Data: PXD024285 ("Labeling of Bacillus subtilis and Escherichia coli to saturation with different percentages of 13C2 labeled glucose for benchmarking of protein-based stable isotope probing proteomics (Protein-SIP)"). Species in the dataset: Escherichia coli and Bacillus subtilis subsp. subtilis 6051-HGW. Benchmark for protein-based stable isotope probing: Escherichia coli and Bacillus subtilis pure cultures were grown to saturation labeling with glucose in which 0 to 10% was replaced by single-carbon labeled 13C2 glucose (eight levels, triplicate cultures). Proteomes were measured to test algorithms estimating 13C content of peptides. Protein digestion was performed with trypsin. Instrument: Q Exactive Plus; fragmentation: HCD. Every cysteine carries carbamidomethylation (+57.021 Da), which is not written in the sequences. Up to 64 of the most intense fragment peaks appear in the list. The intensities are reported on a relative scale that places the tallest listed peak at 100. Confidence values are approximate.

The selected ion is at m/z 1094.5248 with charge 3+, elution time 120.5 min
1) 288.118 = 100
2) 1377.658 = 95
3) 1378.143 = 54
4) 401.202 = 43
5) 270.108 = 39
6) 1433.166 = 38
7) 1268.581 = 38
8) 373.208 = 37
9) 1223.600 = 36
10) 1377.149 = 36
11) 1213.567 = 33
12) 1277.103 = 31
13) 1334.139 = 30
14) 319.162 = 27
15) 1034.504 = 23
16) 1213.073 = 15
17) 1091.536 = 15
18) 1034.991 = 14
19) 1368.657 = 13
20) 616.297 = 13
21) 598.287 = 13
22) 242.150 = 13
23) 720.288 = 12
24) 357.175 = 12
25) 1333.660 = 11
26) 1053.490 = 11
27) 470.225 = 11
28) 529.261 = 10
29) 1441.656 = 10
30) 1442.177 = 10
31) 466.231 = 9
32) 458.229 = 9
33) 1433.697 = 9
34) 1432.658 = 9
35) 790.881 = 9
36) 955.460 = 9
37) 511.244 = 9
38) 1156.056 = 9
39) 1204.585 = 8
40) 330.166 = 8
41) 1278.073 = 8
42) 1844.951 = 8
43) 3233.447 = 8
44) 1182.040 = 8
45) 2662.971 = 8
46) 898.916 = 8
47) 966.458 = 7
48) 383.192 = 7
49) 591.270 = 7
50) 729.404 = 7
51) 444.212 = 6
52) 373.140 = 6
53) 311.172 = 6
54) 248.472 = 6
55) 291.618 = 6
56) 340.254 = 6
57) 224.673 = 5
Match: ATDLQSIQDEISALTDEIDGISNRTEFN(+0.98)GK [95%]
Mods: deamidation on N28
Formula: C137H221N37O56
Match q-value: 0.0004
Source protein: Flagellin (hag, P02968)
Species: Bacillus subtilis
Neutral mass: 3280.553 Da
Order taken from the database: A1-D3, D9-I11, S12-A13, T15-D16, E17-D19, G20-I21, N23-E26, N28-K30
Peak identities: 288.118 b3; 1377.658 y25(2+) M+1; 401.202 b4; 270.108 b3-18; 1268.581 y23-17(2+); 373.208 a4; 1223.600 y11; 1377.149 y25(2+); 1213.567 y22(2+) M+1; 1277.103 y23(2+); 319.162 y3; 1034.504 y19(2+); 1213.073 y22(2+); 1368.657 y25-17(2+); 616.297 b6; 598.287 b6-18; 242.150 int LQ; 357.175 int DLQ; 1333.660 y24(2+); 1053.490 y9; 529.261 b5; 466.231 y4; 1433.697 y13-18; 1432.658 y26-17(2+); 790.881 y14(2+); 955.460 y17(2+); 511.244 b5-18; 330.166 int TDL; 898.916 y16(2+); 966.458 y8; 383.192 b4-18; 444.212 int DLQS